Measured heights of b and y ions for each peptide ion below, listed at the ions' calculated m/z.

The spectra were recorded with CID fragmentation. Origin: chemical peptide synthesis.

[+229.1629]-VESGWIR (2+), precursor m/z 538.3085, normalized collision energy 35
175.119 26 y1
288.203 4 y2
329.239 16 b1
458.281 42 b2
474.282 7 y3
531.304 9 y4
545.313 5 b3
602.335 26 b4
618.336 100 y5
747.378 40 y6
788.414 84 b5
901.498 60 b6

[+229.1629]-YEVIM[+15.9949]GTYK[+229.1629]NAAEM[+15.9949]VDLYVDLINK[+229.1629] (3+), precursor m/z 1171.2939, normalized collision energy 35
376.276 19 y1
490.319 19 y2
522.276 12 b2
603.403 12 y3
621.345 6 b3
716.487 31 y4
734.429 19 b4
780.431 12 b9^2
831.514 31 y5
837.452 12 b10^2
872.971 25 b11^2
884.474 12 y13^2
908.489 25 b12^2
919.992 12 y14^2
930.582 31 y6
938.485 19 b6
973.011 31 b13^2
977.014 6 y15^2
1039.533 31 b7
1046.528 31 b14^2
1093.646 44 y7
1096.063 56 b15^2
1153.576 100 b16^2
1155.643 50 y16^2
1206.729 31 y8
1210.118 31 b17^2
1237.174 12 y17^2
1287.698 6 y18^2
1316.209 25 y19^2
1321.756 19 y9
1341.184 25 b19^2
1389.727 12 y20^2
1398.698 38 b20^2
1420.825 12 y10
1446.269 12 y21^2
1455.240 19 b21^2
1495.803 19 y22^2
1511.781 25 b22^2
1567.860 12 y11
1568.803 25 b23^2
1696.903 6 y12

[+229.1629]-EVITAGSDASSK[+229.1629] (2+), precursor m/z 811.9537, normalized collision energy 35
359.213 30 b1
376.276 14 y1
458.281 61 b2
463.308 11 y2
526.775 2 y9^2
550.340 14 y3
571.365 50 b3
621.377 100 y4
632.851 2 y11^2
672.413 43 b4
736.404 18 y5
743.450 39 b5
800.472 20 b6
823.436 16 y6
880.457 61 y7
887.504 9 b7
951.494 39 y8
1002.531 84 b8
1052.542 80 y9
1073.568 14 b9
1160.600 5 b10
1165.626 50 y10
1247.632 9 b11
1264.695 25 y11

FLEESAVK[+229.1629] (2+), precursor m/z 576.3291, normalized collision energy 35
261.160 10 b2
376.276 100 y1
381.732 1 y5^2
390.202 9 b3
446.253 6 y6^2
475.344 81 y2
502.795 5 y7^2
519.245 15 b4
546.381 27 y3
606.277 10 b5
633.413 21 y4
677.314 39 b6
762.456 19 y5
776.383 41 b7
891.498 11 y6

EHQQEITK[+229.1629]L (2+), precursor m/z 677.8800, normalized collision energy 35
267.109 10 b2
395.167 8 b3
480.800 1 y6^2
489.360 19 y2
523.226 4 b4
544.829 10 y7^2
590.407 47 y3
612.333 100 b8^2
613.359 46 y8^2
652.269 16 b5
703.492 25 y4
765.353 12 b6
832.534 17 y5
866.400 4 b7
960.593 19 y6
1088.651 18 y7

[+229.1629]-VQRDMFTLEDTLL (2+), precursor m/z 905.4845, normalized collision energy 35
457.297 2 b2
503.771 2 b6^2
554.295 3 b7^2
590.303 5 y5
610.837 10 b8^2
613.398 2 b3
675.358 20 b9^2
677.340 4 y11^2
703.387 6 y6
728.425 15 b4
732.871 100 b10^2
741.369 3 y12^2
783.395 70 b11^2
804.435 8 y7
839.937 59 b12^2
859.466 8 b5
951.503 2 y8
1006.534 5 b6
1082.544 2 y9
1107.582 4 b7
1220.666 4 b8
1349.708 4 b9
1464.735 4 b10
1481.730 2 y12
1565.783 1 b11

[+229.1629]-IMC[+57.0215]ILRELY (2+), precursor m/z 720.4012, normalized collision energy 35
295.165 3 y2
343.254 35 b1
424.208 1 y3
474.295 18 b2
508.801 57 b6^2
549.278 3 y8^2
573.322 90 b7^2
580.309 15 y4
629.864 100 b8^2
634.325 33 b3
693.393 20 y5
747.409 53 b4
806.477 13 y6
860.494 44 b5
966.508 29 y7
1016.595 3 b6
1097.548 81 y8
1145.637 4 b7
1258.721 2 b8

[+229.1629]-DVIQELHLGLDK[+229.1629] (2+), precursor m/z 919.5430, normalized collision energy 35
345.197 31 b1
376.276 100 y1
444.266 29 b2
456.279 3 y6^2
491.303 17 y2
512.821 2 y7^2
532.801 4 b7^2
557.350 34 b3
589.343 4 b8^2
604.387 17 y3
617.853 3 b9^2
641.372 3 y9^2
661.408 87 y4
685.408 32 b4
697.914 5 y10^2
731.909 7 b11^2
747.448 22 y11^2
774.492 63 y5
814.451 86 b5
911.551 44 y6
927.535 42 b6
1024.635 40 y7
1064.594 60 b7
1153.678 24 y8
1177.678 45 b8
1234.699 13 b9
1281.736 16 y9
1347.783 13 b10
1394.820 15 y10
1462.810 65 b11
1493.889 12 y11

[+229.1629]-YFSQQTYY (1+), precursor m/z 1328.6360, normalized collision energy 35
393.234 17 b1
540.302 46 b2
574.251 2 y4
627.334 37 b3
755.393 63 b4
883.451 100 b5
984.499 91 b6
1147.562 52 b7

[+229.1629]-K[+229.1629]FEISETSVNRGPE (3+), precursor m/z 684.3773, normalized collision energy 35
245.113 5 y2
294.218 9 b1^2
302.135 3 y3
367.752 7 b2^2
430.217 3 y8^2
432.273 100 b3^2
458.236 3 y4
488.815 22 b4^2
532.331 21 b5^2
538.254 2 y10^2
572.279 11 y5
587.428 12 b1
594.796 1 y11^2
596.853 64 b6^2
647.376 39 b7^2
659.318 4 y12^2
671.347 8 y6
690.892 15 b8^2
732.852 3 y13^2
734.497 1 b2
740.427 10 b9^2
758.379 23 y7
797.448 16 b10^2
859.427 36 y8
863.539 7 b3
875.499 7 b11^2
904.009 3 b12^2
952.536 2 b13^2
976.623 5 b4
988.469 11 y9
1063.655 2 b5
1075.501 28 y10
1188.585 14 y11
1192.698 2 b6
1317.628 3 y12
1464.697 4 y13